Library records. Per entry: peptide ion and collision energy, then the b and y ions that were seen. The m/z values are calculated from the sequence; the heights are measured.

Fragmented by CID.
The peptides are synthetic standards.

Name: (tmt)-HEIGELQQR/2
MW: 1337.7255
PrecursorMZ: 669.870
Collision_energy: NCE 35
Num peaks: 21
303.178 5 y2
333.692 4 b4++
337.185 2 y5++
365.696 1 y6++
367.229 53 b1
398.214 12 b5++
422.238 2 y7++
431.236 10 y3
454.756 15 b6++
496.272 92 b2
518.785 13 b7++
544.320 85 y4
582.814 26 b8++
609.356 52 b3
730.384 68 y6
795.420 85 b5
843.468 100 y7
908.504 33 b6
972.511 92 y8
1036.562 35 b7
1164.621 30 b8

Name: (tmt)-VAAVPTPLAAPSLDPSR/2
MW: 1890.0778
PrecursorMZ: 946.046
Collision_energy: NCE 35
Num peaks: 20
329.239 11 b1
359.204 22 y3
400.276 20 b2
471.313 48 b3
570.381 54 b4
768.482 6 b6
771.400 8 y7
842.437 4 y8
913.474 4 y9
978.619 2 b8
1049.656 4 b9
1120.693 8 b10
1123.611 9 y11
1224.658 3 y12
1304.778 3 b12
1321.711 100 y13
1420.779 9 y14
1491.817 6 y15
1532.889 23 b14
1562.854 10 y16

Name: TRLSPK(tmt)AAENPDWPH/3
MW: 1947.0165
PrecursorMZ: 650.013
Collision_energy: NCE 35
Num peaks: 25
229.640 3 b4++
253.130 9 y2
383.169 1 y6++
439.209 4 y3
447.691 1 y7++
456.795 4 b6++
458.272 3 b4
483.209 1 y8++
492.314 2 b7++
518.728 1 y9++
527.832 5 b8++
554.236 2 y4
555.325 2 b5
592.353 15 b9++
697.357 1 y10++
697.901 2 b11++
745.883 1 y11++
755.415 100 b12++
765.331 3 y6
789.399 6 y12++
845.941 2 y13++
848.454 65 b13++
896.981 17 b14++
912.583 2 b6
965.411 2 y8